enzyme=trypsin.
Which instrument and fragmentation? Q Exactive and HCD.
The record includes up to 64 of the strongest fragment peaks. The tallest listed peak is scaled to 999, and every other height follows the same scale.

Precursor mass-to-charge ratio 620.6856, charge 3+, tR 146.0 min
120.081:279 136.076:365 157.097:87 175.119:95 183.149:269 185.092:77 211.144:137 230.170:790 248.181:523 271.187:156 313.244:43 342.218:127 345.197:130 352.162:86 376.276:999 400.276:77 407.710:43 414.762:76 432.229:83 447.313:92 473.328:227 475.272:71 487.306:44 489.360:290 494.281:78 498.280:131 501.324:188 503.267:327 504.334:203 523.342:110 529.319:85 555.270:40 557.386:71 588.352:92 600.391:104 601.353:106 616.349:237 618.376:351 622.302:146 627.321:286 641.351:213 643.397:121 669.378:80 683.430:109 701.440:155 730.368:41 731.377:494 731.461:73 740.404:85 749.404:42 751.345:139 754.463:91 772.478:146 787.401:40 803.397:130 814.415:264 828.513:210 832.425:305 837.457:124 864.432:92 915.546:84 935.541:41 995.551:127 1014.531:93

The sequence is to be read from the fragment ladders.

In neutral form, the 3+ precursor at m/z 620.6856 has a mass of 1859.035 Da.

y ladder (C-terminus first), start = water + proton (19.018):
y1 376.276: +357.258 = K(+229.16)
y2 504.334: +128.058 = Q
y3 618.376: +114.042 = N
y4 731.461: +113.085 = L/I
y5 828.513: +97.052 = P
y6 915.546: +87.033 = S
From: last y ion; to: whole peptide (MH+); difference: 944.50 = an unresolved gap

The b series goes from the N-terminus, and its starting value is a proton (1.007):
b1 345.197: +344.190 = D with the terminal +229.16
b2 432.229: +87.032 = S
b3 503.267: +71.038 = A
b4 616.349: +113.082 = L/I
b5 731.377: +115.028 = D
b6 832.425: +101.048 = T

Between the cleavages of b 832.425 and y 915.546, by the precursor mass: 113.08 = L/I

We match the spectrum to (tmt)-DSAIDTISPLNQK(tmt), calculated mass 1859.041 Da. The steps do not tell L from I, so the letters chosen there are not shown by the ladders.

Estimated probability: 99%
Explained peaks: 230.170: tag ion | 345.197: b1 | 376.276: y1 | 414.762: y5^2+ | 432.229: b2 | 475.272: a3 | 487.306: y2-17 | 503.267: b3 | 504.334: y2 | 588.352: a4 | 601.353: y3-17 | 616.349: b4 | 618.376: y3 | 731.377: b5 | 731.461: y4 | 814.415: b6-18 | 828.513: y5 | 832.425: b6 | 915.546: y6 | 1014.531: b8-18